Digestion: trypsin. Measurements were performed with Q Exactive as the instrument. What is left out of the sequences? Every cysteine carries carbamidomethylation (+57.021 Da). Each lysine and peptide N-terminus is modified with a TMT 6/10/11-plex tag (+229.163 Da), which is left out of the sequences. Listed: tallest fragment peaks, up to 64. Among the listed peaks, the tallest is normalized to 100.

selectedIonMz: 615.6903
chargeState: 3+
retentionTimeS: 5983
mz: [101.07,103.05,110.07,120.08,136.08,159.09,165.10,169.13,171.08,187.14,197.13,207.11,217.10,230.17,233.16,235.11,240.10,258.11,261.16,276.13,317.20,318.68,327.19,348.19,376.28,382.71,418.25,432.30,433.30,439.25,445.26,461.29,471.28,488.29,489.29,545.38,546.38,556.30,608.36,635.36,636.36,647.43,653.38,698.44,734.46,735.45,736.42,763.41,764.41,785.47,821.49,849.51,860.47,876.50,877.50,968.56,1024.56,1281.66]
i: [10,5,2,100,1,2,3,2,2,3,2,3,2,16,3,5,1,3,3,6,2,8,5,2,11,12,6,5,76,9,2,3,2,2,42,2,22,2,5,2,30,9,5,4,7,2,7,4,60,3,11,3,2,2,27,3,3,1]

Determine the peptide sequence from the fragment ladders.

The neutral mass of the precursor (m/z 615.6903, 3+) is 1844.049 Da.

y series, reading in from the C-terminus, initial value water plus a proton (19.018):
y1 376.28: +357.26 = K(+229.16)
y2 433.30: +57.02 = G
y3 546.38: +113.08 = L/I
y4 647.43: +101.05 = T
y5 734.46: +87.03 = S
y6 821.49: +87.03 = S
y7 968.56: +147.07 = F
Going from the last y ion to the whole peptide (MH+): 876.50 = an open gap

b series from the N-terminal end, starting value H+ (1.007):
b1 317.20: +316.19 = S with the terminal +229.16
b2 418.25: +101.05 = T
b3 489.29: +71.04 = A
b4 636.36: +147.07 = F
b5 764.41: +128.05 = Q
b6 877.50: +113.09 = L/I
b7 1024.56: +147.06 = F

Result: STAFQLFSSTLGK, 1844.045 Da (calculated). The steps do not tell L from I, so the letters chosen there are not shown by the ladders.

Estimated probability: 99%
Fragment assignments: 120.08 imm F, 433.30 y(2), 764.41 b(5), 489.29 b(3), 636.36 b(4), 877.50 b(6), 546.38 y(3), 230.17 whole tag, 821.49 y(6), 376.28 y(1), 101.07 imm Q, 647.43 y(4), 734.46 y(5), 736.42 a(5), 276.13 int(FQ), 418.25 b(2), 235.11 int(FS), 608.36 a(4), 461.29 a(3), 207.11 int(FS-CO), 968.56 y(7), 233.16 int(LF-CO), 849.51 a(6), 261.16 int(LF), 1024.56 b(7), 317.20 b(1), 348.19 int(LFS), 860.47 b(6)-NH3, 471.28 b(3)-H2O, 217.10 int(FS-H2O), 1281.66 b(10)-H2O